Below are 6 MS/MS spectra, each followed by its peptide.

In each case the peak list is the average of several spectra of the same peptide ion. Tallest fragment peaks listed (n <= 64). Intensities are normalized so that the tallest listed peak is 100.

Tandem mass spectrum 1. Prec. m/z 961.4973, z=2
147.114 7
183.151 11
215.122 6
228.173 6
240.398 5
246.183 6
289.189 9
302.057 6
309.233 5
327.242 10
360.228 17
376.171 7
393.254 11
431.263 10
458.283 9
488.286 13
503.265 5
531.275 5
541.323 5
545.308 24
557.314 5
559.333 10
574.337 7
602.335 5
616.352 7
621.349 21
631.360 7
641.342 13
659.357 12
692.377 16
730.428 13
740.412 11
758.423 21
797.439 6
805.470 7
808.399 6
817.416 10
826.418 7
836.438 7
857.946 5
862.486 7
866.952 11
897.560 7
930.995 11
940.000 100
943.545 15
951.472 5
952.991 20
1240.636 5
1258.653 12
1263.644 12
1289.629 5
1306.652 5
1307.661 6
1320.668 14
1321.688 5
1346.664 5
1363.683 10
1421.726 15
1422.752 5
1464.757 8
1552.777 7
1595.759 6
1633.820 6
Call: KVVMTGPSK(+43.01)DNTPMFVK 95%
What each peak is: 147.114: y1; 228.173: b2; 246.183: y2; 309.233: b3-H2O; 327.242: b3; 376.171: int PMF; 393.254: y3; 458.283: b4; 541.323: b5-H2O; 559.333: b5; 616.352: b6; 621.349: y5; 836.438: y7; 951.472: y8; 952.991: parent-NH3^2; 1289.629: y11-NH3; 1306.652: y11; 1307.661: y11+i; 1346.664: y12-NH3; 1363.683: y12; 1595.759: y14

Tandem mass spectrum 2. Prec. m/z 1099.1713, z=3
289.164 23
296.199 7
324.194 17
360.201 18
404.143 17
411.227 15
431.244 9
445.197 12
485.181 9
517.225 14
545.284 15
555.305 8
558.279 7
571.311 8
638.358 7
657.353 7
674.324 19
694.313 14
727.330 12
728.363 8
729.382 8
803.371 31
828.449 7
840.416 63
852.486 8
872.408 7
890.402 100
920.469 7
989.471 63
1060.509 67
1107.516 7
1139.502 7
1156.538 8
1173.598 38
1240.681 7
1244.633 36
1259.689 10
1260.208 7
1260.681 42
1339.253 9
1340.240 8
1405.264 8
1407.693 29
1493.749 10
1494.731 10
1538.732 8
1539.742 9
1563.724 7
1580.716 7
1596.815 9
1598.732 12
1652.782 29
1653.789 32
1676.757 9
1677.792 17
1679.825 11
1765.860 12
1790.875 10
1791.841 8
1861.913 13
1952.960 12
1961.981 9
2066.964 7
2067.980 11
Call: DNISNDPM(+15.99)NVIDWINMYALAVSEENAAGGR 85% or DNISNDPMNVIDW(+15.99)INMYALAVSEENAAGGR 10%
The fragments leave the site open.
What each peak is, assuming the first: 289.164: y3; 360.201: y4; 431.244: y5; 445.197: int VSEE; 545.284: y6; 674.324: y7; 803.371: y8; 890.402: y9; 989.471: y10; 1060.509: y11; 1173.598: y12; 1244.633: y13; 1407.693: y14; 1538.732: y15; 1539.742: y15+i; 1652.782: y16; 1653.789: y16+i; 1765.860: y17; 2066.964: y19; 2067.980: y19+i

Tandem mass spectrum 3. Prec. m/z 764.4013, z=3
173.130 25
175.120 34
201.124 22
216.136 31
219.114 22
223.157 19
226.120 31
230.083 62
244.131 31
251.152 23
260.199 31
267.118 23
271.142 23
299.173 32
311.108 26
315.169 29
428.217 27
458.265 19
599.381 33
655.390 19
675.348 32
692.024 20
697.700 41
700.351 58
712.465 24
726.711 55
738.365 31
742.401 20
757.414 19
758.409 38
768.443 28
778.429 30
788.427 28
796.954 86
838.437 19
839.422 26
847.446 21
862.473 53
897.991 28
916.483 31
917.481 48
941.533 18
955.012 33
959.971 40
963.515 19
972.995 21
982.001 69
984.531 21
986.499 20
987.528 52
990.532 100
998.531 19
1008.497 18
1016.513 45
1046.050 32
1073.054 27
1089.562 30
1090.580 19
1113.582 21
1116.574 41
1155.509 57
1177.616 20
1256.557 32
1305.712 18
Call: LSKEYDHIKDVNDLPELLK with a sodium ion in place of a proton (+21.982 Da) (unlocalised) 99%
What each peak is: 173.130: a2; 201.124: b2; 260.199: y2; 458.265: b4; 599.381: y5; 697.700: y17^3; 712.465: y6; 726.711: y18^3; 758.409: parent-H2O^3; 778.429: y13^2; 917.481: y15^2; 959.971: b16^2; 963.515: y8; 972.995: y16-H2O^2; 982.001: y16^2; 986.499: b8; 1016.513: b17^2; 1046.050: y17^2; 1073.054: b18^2; 1089.562: y18^2; 1177.616: y10; 1305.712: y11

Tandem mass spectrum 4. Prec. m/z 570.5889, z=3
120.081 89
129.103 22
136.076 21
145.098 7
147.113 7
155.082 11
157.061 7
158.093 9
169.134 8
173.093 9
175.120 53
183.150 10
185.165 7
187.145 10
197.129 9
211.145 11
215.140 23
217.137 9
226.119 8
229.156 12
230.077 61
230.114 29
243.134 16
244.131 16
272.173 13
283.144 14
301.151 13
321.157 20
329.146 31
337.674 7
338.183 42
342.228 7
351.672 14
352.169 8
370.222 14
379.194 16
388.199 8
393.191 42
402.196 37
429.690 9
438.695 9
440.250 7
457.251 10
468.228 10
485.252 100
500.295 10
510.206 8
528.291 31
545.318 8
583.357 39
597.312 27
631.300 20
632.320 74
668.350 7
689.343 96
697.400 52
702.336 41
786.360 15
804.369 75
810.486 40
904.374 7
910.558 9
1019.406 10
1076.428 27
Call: GRGVSACATCDGFFYR 99%
What each peak is: 120.081: imm. F; 145.098: int AT-CO; 155.082: int AT-H2O; 158.093: y1-NH3; 173.093: int AT; 175.120: y1; 226.119: int GVS-H2O; 244.131: int GVS; 321.157: y2-NH3; 338.183: y2; 342.228: a4; 351.672: b8^2; 352.169: int GFF; 370.222: b4; 393.191: b9-H2O^2; 402.196: b9^2; 457.251: b5; 468.228: y3-NH3; 485.252: y3; 500.295: a6; 528.291: b6; 631.300: b7; 632.320: y4; 689.343: y5; 702.336: b8; 786.360: b9-NH3; 804.369: y6

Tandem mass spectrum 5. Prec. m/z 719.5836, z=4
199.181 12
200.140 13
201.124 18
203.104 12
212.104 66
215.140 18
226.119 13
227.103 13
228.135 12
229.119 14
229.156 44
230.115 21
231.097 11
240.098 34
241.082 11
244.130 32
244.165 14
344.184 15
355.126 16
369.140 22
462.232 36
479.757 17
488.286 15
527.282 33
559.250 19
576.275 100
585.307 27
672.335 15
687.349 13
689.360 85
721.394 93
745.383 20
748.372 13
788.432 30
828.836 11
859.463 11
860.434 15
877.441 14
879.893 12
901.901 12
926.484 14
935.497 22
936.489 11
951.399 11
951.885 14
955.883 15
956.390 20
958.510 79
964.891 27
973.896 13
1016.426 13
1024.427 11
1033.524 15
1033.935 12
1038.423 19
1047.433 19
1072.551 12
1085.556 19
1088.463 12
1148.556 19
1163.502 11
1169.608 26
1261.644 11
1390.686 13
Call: EQEVYM(+15.99)GEIPLM(+15.99)TDNGTFVINGTER 90%
What each peak is: 230.115: a2; 240.098: b2-H2O; 241.082: b2-NH3; 369.140: b3-H2O; 462.232: y4; 559.250: y5-NH3; 576.275: y5; 672.335: y6-NH3; 689.360: y6; 788.432: y7; 935.497: y8; 936.489: y8+i

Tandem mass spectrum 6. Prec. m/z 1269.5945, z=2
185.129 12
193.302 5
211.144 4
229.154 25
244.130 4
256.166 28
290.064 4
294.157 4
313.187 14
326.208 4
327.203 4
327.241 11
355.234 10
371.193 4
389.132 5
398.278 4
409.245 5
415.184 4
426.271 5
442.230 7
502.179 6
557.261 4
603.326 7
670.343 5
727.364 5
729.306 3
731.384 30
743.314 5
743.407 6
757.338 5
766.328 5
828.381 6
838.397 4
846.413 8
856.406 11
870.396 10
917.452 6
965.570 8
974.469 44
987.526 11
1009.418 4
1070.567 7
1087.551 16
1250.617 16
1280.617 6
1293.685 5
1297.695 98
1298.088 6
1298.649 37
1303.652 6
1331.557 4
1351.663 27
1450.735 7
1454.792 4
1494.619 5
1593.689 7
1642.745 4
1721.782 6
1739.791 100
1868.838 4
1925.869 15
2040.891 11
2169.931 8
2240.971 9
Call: IAAVAEDGEPC(+31.99)VTYIGADGAGHYVK 99%
What each peak is: 185.129: b2; 229.154: y2-NH3; 256.166: b3; 313.187: int AAVA; 327.241: a4; 355.234: b4; 371.193: int AVAE; 398.278: a5; 409.245: y3; 415.184: int VAED; 426.271: b5; 603.326: y5; 670.343: b7; 727.364: b8; 731.384: y7; 838.397: b9-H2O; 846.413: y8; 856.406: b9; 917.452: y9; 974.469: y10; 1087.551: y11; 1250.617: y12; 1351.663: y13; 1450.735: y14; 1868.838: y18

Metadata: The sample analysed here came from Escherichia coli. Fragmentation type: HCD.